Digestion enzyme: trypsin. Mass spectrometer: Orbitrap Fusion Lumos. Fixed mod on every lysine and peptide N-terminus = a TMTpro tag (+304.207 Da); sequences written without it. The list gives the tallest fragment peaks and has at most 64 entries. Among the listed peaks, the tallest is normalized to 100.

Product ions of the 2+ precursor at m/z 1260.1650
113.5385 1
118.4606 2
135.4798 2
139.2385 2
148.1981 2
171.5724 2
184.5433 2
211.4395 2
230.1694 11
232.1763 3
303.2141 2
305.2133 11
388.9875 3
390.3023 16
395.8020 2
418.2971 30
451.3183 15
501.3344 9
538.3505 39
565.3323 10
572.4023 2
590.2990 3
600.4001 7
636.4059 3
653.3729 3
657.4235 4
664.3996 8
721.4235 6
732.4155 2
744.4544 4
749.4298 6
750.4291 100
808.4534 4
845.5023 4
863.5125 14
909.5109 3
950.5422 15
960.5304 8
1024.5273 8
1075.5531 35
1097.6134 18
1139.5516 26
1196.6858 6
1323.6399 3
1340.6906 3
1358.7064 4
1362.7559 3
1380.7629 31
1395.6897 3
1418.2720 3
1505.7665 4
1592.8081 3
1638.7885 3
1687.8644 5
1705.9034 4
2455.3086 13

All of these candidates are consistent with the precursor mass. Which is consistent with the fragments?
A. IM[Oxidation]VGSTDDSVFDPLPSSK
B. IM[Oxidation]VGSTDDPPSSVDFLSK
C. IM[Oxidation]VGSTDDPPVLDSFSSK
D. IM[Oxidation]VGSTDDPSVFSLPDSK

Answer: D

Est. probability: 99%
Peaks accounted for:
y(1)	451.3183
y(2)	538.3505
y(3)	653.3729
y(4)	750.4291
y(5)	863.5125
y(6)	950.5422
y(7)	1097.6134
y(8)	1196.6858
y(10)	1380.7629
b(1)	418.2971
b(2)	565.3323
b(3)	664.3996
b(4)	721.4235
b(5)	808.4534
b(7)	1024.5273
b(8)	1139.5516
b(10)	1323.6399
y(4)-H2O	732.4155
y(5)-H2O	845.5023
y(10)-H2O	1362.7559
y(12)-H2O	1592.8081
b(2)-CH4SO	501.3344
b(3)-CH4SO	600.4001
b(4)-CH4SO	657.4235
b(5)-CH4SO	744.4544
b(7)-CH4SO	960.5304
b(8)-CH4SO	1075.5531
b(11)-CH4SO	1358.7064
b(12)-CH4SO	1505.7665
b(13)-H2O	1638.7885
a(1)	390.3023
a(3)	636.4059
cleaved tag	305.2133